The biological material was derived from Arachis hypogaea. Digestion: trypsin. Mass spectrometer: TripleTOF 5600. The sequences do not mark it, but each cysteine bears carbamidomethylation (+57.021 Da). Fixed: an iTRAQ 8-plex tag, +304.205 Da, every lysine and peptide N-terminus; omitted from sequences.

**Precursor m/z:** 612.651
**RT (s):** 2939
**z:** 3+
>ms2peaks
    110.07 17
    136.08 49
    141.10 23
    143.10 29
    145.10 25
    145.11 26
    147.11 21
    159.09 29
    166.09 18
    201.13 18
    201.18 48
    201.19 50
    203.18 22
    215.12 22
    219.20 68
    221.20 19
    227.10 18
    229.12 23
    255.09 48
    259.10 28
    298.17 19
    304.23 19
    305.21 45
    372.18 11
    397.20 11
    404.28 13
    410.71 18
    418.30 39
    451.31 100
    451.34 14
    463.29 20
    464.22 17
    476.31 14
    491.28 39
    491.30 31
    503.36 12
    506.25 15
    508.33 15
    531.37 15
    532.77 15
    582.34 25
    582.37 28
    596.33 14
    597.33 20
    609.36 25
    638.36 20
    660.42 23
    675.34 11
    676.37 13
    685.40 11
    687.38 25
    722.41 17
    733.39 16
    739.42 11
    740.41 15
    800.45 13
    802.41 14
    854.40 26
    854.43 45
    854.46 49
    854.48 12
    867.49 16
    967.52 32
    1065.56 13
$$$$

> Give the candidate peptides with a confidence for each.
WFTDLESAMK
Match probability: 99%

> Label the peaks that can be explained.
  305.21 cleaved tag
  451.31 y1
  463.29 a1
  491.30 b1
  582.37 y2
  638.36 b2
  722.41 y4-H2O
  739.42 b3
  854.43 b4
  967.52 b5